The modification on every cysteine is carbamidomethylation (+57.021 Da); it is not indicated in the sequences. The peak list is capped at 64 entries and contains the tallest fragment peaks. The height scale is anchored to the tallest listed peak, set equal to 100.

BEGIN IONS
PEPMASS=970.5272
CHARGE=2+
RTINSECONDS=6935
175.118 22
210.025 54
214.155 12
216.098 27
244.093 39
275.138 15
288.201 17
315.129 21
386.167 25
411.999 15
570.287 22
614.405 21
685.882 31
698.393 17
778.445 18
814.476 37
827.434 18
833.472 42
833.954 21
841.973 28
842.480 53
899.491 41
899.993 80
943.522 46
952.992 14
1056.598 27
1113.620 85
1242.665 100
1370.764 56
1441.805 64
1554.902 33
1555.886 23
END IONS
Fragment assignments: y1+ (175.118) | y2+ (288.201) | y5+ (614.405) | y7+ (814.476) | y8+ (943.522) | y9+ (1056.598) | y10+ (1113.620) | y11+ (1242.665) | y12+ (1370.764) | y12++ (685.882) | y13+ (1441.805) | y14+ (1554.902) | y15++ (841.973) | y16++ (899.491) | b4+ (386.167) | b6+ (570.287) | b7+ (698.393) | b8+ (827.434) | y15-NH3++ (833.472) | internal DQ-CO (216.098) | internal DQ (244.093) | internal ADQ (315.129) | y15++ M+1 (842.480) | y16++ M+1 (899.993)
Candidate peptides:
* AADQLAKEGIEAEVINLR (prob. 0.99)
Neutral mass: 1939.040 Da

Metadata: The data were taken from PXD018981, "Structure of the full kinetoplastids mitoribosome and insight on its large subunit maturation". Species in the dataset: Leishmania tarentolae and Trypanosoma cruzi cruzi. Digestion protease: trypsin. The instrument used was Q Exactive.